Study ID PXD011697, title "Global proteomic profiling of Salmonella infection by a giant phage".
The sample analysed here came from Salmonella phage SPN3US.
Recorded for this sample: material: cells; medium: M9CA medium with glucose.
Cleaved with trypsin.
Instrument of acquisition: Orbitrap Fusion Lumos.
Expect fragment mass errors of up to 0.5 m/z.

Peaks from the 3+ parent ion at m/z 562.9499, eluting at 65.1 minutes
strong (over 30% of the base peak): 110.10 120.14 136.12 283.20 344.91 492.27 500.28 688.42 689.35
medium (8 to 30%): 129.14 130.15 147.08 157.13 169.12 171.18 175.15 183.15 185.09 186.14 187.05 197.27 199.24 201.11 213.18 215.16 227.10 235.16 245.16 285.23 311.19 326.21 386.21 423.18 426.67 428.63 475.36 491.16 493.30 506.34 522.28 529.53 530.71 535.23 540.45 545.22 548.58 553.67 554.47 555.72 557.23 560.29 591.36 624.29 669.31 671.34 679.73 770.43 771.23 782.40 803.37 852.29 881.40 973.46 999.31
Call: FYEHHGIDPVGIFR 99%
PTMs: none
Monoisotopic mass: 1685.8314 Da
Precursor error: -2.1 ppm
Bonds covered: 11 of 13
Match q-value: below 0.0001
Neutral mass: 1685.828 Da
Order taken from the database: G11-F13
Fragment annotation:
m/z 175.15: y1
m/z 492.27: y4
m/z 591.36: y5
m/z 688.42: y6
m/z 344.91: y6^2
m/z 803.37: y7
m/z 973.46: y9
m/z 555.72: y10^2
m/z 624.29: y11^2
m/z 770.43: y13^2
m/z 311.19: b2
m/z 386.21: b6^2
m/z 500.28: b8^2
m/z 157.13: y1-H2O
m/z 671.34: y6-NH3
m/z 283.20: a2
m/z 557.23: prec-H2O^3
m/z 110.10: immonium H
m/z 120.14: immonium F
m/z 136.12: immonium Y
m/z 493.30: y4 isotope
m/z 689.35: y6 isotope